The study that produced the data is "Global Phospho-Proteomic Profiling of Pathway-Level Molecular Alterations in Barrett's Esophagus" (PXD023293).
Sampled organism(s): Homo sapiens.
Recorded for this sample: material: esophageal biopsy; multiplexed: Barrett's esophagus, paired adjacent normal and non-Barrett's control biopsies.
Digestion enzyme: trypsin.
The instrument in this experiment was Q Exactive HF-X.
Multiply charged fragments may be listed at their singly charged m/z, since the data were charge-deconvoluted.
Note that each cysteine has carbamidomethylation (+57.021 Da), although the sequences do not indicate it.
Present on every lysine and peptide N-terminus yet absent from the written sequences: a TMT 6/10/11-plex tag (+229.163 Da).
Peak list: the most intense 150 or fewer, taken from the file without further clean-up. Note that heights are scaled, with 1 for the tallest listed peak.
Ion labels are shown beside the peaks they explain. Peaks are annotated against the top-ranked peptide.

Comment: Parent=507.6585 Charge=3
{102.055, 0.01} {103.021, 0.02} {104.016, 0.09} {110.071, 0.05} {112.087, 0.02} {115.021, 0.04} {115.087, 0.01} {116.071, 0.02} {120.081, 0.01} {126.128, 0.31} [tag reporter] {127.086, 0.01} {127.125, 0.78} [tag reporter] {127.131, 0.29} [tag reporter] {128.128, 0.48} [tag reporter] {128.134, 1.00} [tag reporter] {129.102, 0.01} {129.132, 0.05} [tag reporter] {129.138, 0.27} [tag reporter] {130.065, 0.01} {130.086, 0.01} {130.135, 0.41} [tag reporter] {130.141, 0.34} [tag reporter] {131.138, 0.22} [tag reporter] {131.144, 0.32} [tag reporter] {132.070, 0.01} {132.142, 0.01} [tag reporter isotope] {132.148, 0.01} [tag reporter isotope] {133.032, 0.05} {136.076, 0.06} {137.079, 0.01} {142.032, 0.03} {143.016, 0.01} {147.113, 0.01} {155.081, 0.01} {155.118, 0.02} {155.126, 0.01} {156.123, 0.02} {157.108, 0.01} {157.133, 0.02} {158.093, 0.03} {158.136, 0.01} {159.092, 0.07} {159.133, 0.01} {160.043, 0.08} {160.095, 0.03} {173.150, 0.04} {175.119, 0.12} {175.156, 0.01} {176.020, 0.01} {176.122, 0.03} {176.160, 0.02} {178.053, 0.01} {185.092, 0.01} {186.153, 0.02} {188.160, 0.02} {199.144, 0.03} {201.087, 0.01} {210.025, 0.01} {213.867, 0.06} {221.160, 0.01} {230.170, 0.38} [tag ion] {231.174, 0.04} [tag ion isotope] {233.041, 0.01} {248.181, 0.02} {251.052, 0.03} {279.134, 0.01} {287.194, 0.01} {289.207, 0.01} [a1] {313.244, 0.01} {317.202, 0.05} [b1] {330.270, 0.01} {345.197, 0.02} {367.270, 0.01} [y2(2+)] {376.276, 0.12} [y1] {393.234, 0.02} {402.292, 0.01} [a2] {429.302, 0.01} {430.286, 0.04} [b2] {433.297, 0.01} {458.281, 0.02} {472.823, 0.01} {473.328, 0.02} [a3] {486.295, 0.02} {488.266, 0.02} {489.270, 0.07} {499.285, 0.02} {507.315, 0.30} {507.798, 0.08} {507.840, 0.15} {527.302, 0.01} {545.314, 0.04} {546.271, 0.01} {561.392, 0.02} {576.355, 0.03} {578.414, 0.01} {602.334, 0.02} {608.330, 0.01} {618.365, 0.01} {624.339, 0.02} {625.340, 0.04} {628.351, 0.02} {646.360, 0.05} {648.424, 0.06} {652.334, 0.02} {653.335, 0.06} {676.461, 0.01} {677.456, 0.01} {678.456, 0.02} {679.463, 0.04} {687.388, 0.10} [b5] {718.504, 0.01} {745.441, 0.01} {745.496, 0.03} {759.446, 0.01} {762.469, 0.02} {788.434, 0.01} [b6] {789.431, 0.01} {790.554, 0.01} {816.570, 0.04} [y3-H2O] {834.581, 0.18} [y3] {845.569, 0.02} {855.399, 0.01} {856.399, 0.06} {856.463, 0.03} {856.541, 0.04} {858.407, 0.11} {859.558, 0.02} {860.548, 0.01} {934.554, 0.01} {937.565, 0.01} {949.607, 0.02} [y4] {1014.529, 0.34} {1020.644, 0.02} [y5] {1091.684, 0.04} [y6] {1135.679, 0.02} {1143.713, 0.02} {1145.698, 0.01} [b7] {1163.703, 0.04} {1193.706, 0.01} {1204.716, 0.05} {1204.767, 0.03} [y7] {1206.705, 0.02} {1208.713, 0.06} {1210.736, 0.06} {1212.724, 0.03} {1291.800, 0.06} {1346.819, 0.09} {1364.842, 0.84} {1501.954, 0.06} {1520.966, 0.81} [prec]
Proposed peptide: SLAADTKK
Assignment confidence: 90%
Modifications: only the fixed ones
Elemental formula: C59[13C]12H124N13[15N]3O19
Monoisotopic mass: 1519.9542 Da
Precursor mass error: -0.4 ppm
Cleavages seen: 7 of 7
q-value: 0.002
Source protein: Melanoma-associated antigen D2 (MAGED2, Q9UNF1)
Residues: 101-108
Protein's organism: Homo sapiens
Measured neutral mass: 1519.954 Da
Order not shown by the fragments: none